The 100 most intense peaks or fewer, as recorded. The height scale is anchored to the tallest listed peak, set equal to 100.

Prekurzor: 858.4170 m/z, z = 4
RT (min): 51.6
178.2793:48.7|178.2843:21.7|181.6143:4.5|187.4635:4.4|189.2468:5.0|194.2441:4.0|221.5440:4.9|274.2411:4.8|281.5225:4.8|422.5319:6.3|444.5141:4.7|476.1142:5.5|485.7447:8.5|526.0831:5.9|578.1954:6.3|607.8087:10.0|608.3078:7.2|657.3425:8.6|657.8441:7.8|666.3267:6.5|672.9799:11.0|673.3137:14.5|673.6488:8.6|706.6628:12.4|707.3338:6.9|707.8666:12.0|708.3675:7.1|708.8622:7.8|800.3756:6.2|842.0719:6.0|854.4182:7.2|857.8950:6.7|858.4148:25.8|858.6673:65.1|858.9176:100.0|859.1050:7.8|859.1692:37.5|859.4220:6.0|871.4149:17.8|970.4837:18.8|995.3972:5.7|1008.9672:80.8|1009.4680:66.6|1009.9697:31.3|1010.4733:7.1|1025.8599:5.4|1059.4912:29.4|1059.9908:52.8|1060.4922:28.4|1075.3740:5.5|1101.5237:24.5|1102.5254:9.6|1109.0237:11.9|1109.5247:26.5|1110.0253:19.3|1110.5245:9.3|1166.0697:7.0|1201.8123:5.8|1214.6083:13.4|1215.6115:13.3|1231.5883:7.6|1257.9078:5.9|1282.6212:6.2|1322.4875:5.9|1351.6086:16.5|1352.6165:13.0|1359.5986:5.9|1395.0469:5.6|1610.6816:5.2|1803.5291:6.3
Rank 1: KAEEAGVDAVMLVTPYYNKPSQEGMYQHFK
Reliability: strong
Elemental formula: C154H232N38O47S2
Calculated monoisotopic mass: 3429.6373 Da
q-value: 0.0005
Organism: Bacillus subtilis
Identified fragments: 1351.6086: y11 | 1008.9672: y16++ | 672.9799: y16+++ | 1059.4912: y17++ | 706.6628: y17+++ | 1109.0237: y18++ | 800.3756: b8 | 871.4149: b9 | 970.4837: b10 | 485.7447: b10++ | 1101.5237: b11 | 1214.6083: b12 | 607.8087: b12++ | 657.3425: b13++ | 707.8666: b14++ | 858.4148: p++++ | 666.3267: int(PYYNK) | 608.3078: b12++ iso1 | 657.8441: b13++ iso1 | 673.3137: y16+++ iso1 | 673.6488: y16+++ iso2 | 708.3675: b14++ iso1 | 858.6673: p++++ iso1 | 858.9176: p++++ iso2 | 859.1692: p++++ iso3 | 1009.4680: y16++ iso1 | 1009.9697: y16++ iso2 | 1010.4733: y16++ iso3 | 1059.9908: y17++ iso1 | 1060.4922: y17++ iso2 | 1102.5254: b11 iso1 | 1109.5247: y18++ iso1 | 1110.0253: y18++ iso2 | 1110.5245: y18++ iso3 | 1215.6115: b12 iso1 | 1352.6165: y11 iso1

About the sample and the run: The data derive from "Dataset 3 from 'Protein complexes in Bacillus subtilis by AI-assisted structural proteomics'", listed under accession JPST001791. The sample was sourced from Bacillus subtilis subsp. subtilis str. 168. Recorded for this sample: strain: 168; material: cells, soluble proteome; treatment: in-cell crosslinking with DSSO; extract: crosslinked peptides enriched by cation exchange and size exclusion chromatography. The digest was prepared with trypsin. Instrument of acquisition: Orbitrap Fusion Lumos.